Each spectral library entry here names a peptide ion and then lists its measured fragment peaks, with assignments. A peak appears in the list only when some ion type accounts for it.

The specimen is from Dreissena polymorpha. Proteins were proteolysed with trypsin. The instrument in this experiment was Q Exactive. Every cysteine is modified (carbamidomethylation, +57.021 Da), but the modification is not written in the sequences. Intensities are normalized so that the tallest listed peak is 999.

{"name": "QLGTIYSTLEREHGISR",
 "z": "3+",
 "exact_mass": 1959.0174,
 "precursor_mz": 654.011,
 "moz": [136.08, 175.12, 187.14, 197.13, 214.15, 215.14, 224.14, 225.12, 383.19, 400.22, 569.32, 642.83, 648.01, 715.36, 715.86, 724.37, 780.91, 831.43, 851.43, 859.95, 916.49],
 "h": [517, 476, 452, 375, 320, 200, 182, 131, 245, 219, 163, 490, 476, 129, 179, 835, 380, 210, 145, 999, 219],
 "ann": ["immonium Y", "y1", "internal TI-CO", "internal TI-H2O", "a2", "internal TI", "b2-H2O", "b2-NH3", "b4-NH3", "b4", "y5", "y11++", "parent-H2O+++", "y12-H2O++", "y12-NH3++", "y12++", "y13++", "y14++", "y15-NH3++", "y15++", "y16++"]}
Reliability: 0.99

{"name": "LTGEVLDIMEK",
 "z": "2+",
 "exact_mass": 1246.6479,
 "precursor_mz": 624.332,
 "moz": [102.05, 129.10, 130.09, 147.11, 159.08, 187.07, 187.14, 197.13, 215.14, 254.15, 258.14, 276.16, 286.14, 288.12, 328.19, 407.19, 520.28, 635.31, 748.39, 847.46, 1033.52, 1134.56],
 "h": [121, 339, 123, 228, 187, 145, 999, 167, 500, 248, 145, 173, 243, 213, 118, 401, 311, 372, 453, 322, 704, 223],
 "ann": ["immonium E", "y1-H2O", "y1-NH3", "y1", "internal TG", "internal GE", "a2", "b2-H2O", "b2", "b3-H2O", "y2-H2O", "y2", "internal GEV", "internal TGE", "internal VLD", "y3", "y4", "y5", "y6", "y7", "y9", "y10"]}
Reliability: 0.99

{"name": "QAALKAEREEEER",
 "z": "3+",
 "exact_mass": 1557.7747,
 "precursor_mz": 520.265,
 "moz": [112.09, 172.11, 175.12, 182.09, 200.10, 304.16, 424.20, 477.58, 514.26, 514.59, 524.24, 588.29, 636.31, 644.83, 680.35, 715.87],
 "h": [62, 132, 384, 172, 52, 405, 114, 60, 786, 999, 602, 677, 53, 361, 718, 201],
 "ann": ["immonium R-NH3", "a2", "y1", "b2-H2O", "b2", "y2", "y6++", "y12+++", "parent-H2O+++", "parent-NH3+++", "y8++", "y9++", "y10-NH3++", "y10++", "y11++", "y12++"]}
Reliability: 0.99

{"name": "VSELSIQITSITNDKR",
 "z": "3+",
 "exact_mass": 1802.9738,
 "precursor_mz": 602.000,
 "moz": [159.11, 169.10, 175.12, 187.11, 298.14, 303.21, 329.18, 633.33, 833.44, 934.50, 1047.58, 1175.64],
 "h": [332, 323, 788, 249, 282, 659, 307, 360, 536, 999, 711, 396],
 "ann": ["a2", "b2-H2O", "y1", "b2", "b3-H2O", "y2", "internal SIQ", "y5", "y7", "y8", "y9", "y10"]}
Reliability: 0.99